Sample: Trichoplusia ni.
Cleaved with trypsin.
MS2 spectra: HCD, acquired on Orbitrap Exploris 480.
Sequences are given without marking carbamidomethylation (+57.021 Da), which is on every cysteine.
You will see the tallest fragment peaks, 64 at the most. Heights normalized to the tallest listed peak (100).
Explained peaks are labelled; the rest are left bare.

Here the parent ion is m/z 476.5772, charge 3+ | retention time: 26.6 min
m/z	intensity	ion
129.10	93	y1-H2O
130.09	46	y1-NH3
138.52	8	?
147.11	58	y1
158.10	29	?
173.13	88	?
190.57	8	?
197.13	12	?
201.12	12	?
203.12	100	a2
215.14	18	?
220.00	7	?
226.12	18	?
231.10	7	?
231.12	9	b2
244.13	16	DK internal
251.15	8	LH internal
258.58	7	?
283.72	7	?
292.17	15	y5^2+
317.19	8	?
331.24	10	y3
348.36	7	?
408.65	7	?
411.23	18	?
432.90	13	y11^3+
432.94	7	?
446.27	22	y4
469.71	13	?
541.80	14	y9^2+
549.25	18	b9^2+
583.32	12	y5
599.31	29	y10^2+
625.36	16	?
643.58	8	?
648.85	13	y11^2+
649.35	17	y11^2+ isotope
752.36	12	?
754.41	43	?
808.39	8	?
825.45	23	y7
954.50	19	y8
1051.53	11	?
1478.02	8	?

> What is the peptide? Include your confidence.
MVDKEELHDAIK (confident)